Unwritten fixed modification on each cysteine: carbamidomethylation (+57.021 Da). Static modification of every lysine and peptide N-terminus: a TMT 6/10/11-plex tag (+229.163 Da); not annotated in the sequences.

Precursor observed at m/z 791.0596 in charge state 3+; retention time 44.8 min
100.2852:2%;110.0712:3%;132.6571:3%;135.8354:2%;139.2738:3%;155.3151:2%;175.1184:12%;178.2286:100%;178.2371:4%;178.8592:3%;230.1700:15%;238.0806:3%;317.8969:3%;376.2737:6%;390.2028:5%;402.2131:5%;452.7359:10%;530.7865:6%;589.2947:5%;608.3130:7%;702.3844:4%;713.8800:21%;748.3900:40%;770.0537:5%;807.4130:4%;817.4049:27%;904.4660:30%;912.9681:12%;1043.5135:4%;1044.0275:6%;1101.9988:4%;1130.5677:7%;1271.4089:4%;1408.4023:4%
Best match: CQALDM[Oxidation]M[Oxidation]ISRPPGFSPFR, probability 90%
Mass error: +3.5 ppm | Explained intensity: 35%
Peak labels:
y8: 904.4660
b5: 817.4049
whole tag: 230.1700
y1: 175.1184
y8++: 452.7359
y10-NH3: 1130.5677
y9++: 530.7865
b3: 589.2947
y3-NH3: 402.2131
b1: 390.2028
y7: 807.4130
b4: 702.3844

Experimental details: Species: Rattus norvegicus. Enzyme: trypsin. Acquisition: HCD on Q Exactive.